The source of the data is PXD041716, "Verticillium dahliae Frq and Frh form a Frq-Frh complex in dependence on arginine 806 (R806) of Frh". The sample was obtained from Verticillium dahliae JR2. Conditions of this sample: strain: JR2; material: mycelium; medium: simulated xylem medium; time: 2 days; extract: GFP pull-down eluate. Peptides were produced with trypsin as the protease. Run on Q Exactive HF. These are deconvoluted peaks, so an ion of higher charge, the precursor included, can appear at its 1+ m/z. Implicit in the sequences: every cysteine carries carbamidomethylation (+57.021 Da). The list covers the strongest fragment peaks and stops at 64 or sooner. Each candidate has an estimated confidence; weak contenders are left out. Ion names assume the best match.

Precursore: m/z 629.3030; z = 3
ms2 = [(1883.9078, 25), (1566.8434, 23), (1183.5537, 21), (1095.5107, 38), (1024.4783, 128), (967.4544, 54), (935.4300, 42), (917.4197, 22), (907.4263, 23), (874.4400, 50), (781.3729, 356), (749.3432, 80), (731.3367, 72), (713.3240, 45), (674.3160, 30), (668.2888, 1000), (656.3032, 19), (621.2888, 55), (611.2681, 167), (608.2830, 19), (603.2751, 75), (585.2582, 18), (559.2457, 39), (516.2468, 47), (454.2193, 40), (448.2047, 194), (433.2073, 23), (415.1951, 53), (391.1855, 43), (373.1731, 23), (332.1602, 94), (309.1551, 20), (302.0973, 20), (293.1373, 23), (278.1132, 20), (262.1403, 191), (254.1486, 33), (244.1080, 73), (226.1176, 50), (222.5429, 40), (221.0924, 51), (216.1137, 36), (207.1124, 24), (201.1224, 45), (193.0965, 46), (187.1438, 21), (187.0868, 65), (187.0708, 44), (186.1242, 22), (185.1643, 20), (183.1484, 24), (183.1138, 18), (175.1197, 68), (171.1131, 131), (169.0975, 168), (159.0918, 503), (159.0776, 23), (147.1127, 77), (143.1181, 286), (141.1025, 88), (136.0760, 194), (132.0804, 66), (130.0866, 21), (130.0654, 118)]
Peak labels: 147.1127 y1, 262.1403 y2, 391.1855 y3, 448.2047 y4, 611.2681 y5, 668.2888 y6, 781.3729 y7, 967.4544 y8, 1024.4783 y9, 1095.5107 y10, 171.1131 b2, 130.0866 y1-17, 373.1731 y3-18, 143.1181 a2, 141.1025 PA-28 internal, 159.0776 SA internal, 169.0975 PA internal, 187.0708 GE internal, 193.0965 GY-28 internal, 216.1137 GW-28 internal, 221.0924 GY internal, 244.1080 GW internal, 278.1132 GYG internal, 302.0973 GED internal, 332.1602 PAY internal, 433.2073 PAYT internal, 621.2888 PAYTTS internal, 136.0760 immonium Y, 159.0918 immonium W
Call: AVPAYTTSAGWLGYGEDK
Match confidence: 99%
Modified residues: none
Intensity explained: 75%
Cleavages seen: 11 of 17
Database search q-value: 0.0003
Protein match: Mandelate racemase/muconate lactonizing enzyme C-terminal domain-containing protein (BJF96_g3014, A0A2J8F7A9)
Location: 186-203
Precursor neutral mass: 1884.887 Da